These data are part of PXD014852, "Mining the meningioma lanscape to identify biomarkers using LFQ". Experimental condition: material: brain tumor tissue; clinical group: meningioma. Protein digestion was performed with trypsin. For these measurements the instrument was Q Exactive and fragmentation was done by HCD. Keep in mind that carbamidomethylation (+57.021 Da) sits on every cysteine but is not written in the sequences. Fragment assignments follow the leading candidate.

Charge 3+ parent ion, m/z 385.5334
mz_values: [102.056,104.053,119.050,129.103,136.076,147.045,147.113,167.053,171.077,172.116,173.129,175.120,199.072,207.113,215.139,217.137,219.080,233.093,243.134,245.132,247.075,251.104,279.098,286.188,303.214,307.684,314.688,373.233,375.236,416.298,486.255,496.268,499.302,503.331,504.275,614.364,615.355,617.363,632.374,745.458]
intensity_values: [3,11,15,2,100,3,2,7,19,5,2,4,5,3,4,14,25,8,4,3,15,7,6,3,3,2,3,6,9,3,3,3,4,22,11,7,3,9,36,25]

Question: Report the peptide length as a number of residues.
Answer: Peptide length = 9 residues.

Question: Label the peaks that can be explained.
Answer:
| m/z | ion |
|---|---|
| 147.113 | y1 +K |
| 303.214 | y2 +R |
| 416.298 | y3 +I |
| 503.331 | y4 +S |
| 632.374 | y5 +E |
| 745.458 | y6 +L |
| 373.233 | y6 2+ |
| 496.268 | y8 2+ +DM |
| 279.098 | b2 +YD |
| 129.103 | y1-H2O |
| 286.188 | y2-NH3 |
| 614.364 | y5-H2O |
| 307.684 | y5-H2O 2+ |
| 251.104 | a2 |
| 215.139 | internal LE-CO |
| 217.137 | internal ML-CO |
| 219.080 | internal DM-CO |
| 243.134 | internal LE |
| 245.132 | internal ML |
| 247.075 | internal DM |
| 102.056 | imm(E) |
| 104.053 | imm(M) |
| 136.076 | imm(Y) |

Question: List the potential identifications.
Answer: YDMLESIRK
Match confidence: almost certain, 99%

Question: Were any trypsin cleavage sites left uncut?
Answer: 1 missed: after R8.

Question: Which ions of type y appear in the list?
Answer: y1, y2, y3, y4, y5, y6 and y8.

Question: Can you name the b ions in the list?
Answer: b2.